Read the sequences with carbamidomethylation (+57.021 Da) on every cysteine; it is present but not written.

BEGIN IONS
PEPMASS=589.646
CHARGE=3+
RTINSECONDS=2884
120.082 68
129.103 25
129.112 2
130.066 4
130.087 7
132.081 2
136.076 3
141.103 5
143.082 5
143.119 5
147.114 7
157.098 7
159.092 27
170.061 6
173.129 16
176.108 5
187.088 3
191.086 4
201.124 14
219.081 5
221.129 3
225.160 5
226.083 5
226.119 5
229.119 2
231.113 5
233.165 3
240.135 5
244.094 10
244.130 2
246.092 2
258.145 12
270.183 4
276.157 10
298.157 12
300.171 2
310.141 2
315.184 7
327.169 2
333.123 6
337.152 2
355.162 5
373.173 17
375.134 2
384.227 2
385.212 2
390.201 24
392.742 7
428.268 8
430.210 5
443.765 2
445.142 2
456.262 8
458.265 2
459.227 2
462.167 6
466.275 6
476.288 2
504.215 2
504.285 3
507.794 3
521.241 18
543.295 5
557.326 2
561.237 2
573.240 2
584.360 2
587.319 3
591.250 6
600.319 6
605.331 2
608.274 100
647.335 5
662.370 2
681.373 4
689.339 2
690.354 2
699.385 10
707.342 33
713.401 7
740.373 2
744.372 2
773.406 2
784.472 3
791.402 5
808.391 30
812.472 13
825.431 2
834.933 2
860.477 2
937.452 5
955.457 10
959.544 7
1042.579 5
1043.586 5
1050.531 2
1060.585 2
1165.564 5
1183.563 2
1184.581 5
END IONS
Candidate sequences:
1. VGLWKDIFTVSMNEK	0.99
Monoisotopic mass: 1765.9073 Da | Explained intensity: 79% | Cleavages seen: 13 of 14 | Protein match: Sulfotransferase 4A1 (SULT4A1, Q9BR01) | Position in protein: 250-264 | Organism: Homo sapiens | Measured neutral mass: 1765.916 Da | Order not fixed by the main ion series: V1-G2
Explained peaks: 608.274 = y5 | 120.082 = imm. F | 707.342 = y6 | 808.391 = y7 | 159.092 = imm. W | 129.103 = a2 | 390.201 = y3 | 521.241 = y4 | 373.173 = y3-NH3 | 173.129 = int TV-CO | 201.124 = int TV | 812.472 = b7 | 258.145 = y2-H2O | 955.457 = y8 | 276.157 = y2 | 699.385 = b6 | 244.094 = int NE | 456.262 = b4 | 428.268 = a4 | 147.114 = y1 | 157.098 = b2 | 959.544 = b8 | 315.184 = int WK | 130.087 = y1-NH3 | 333.123 = int SMN | 462.167 = int SMNE | 591.250 = y5-NH3 | 1165.564 = y10-H2O | 219.081 = int SM | 430.210 = int WKD | 1043.586 = b9-H2O M+1 | 543.295 = int LWKD | 937.452 = y8-H2O | 1042.579 = b9-H2O | 226.083 = int NE-H2O | 647.335 = y11-H2O²⁺ | 270.183 = b3 | 681.373 = b6-H2O | 191.086 = int SM-CO | 187.088 = y3-NH3²⁺ | 504.285 = int KDIF | 784.472 = a7 | 740.373 = y12-H2O²⁺ | 246.092 = int MN | 1060.585 = b9 | 825.431 = y14-H2O²⁺ | 375.134 = int MNE | 504.215 = y4-NH3 | 584.360 = b5 | 300.171 = int LW | 1050.531 = y9-H2O | 1183.563 = y10 | 229.119 = int DI | 244.130 = int KD | 689.339 = y6-H2O

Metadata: The analysed material came from Homo sapiens. Digestion enzyme: trypsin. The data were collected using HCD fragmentation.